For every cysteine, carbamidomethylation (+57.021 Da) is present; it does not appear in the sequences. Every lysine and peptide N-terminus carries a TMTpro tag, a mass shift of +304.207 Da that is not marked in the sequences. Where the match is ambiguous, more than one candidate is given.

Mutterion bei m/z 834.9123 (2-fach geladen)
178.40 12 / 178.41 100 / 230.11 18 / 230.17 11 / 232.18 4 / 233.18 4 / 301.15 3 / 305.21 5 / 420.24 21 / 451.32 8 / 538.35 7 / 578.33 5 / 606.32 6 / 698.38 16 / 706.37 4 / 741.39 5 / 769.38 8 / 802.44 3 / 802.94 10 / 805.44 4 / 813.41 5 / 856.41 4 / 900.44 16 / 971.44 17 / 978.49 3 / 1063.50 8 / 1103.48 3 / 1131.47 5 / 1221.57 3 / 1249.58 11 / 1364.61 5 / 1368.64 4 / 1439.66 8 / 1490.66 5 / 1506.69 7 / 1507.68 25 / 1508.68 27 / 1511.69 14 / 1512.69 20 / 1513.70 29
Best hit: DWYSDCSK, 0.99
Mods: only the fixed ones | Formula: C61[13C]14H111N13[15N]4O23S | Share of listed intensity explained: 32% | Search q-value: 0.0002 | Source protein: Protein Mdm4 (MDM4, O15151) | Protein positions: 329-336 | Precursor neutral mass: 1667.810 Da | Residues the ladder does not order: none
Marked peaks: 420.24 -> b1+, 971.44 -> b5+, 900.44 -> y5+, 698.38 -> y3+, 1249.58 -> y7+, 1063.50 -> y6+, 451.32 -> y1+, 769.38 -> b3+, 538.35 -> y2+, 606.32 -> b2+, 1131.47 -> b6+, 305.21 -> cleaved tag, 813.41 -> y4+, 578.33 -> a2+, 741.39 -> a3+, 856.41 -> b4+, 1103.48 -> a6+

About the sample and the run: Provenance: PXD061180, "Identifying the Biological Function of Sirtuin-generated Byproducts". Taxon: Homo sapiens. Cleaved with trypsin. Spectra from Orbitrap Fusion Lumos, fragmentation method HCD.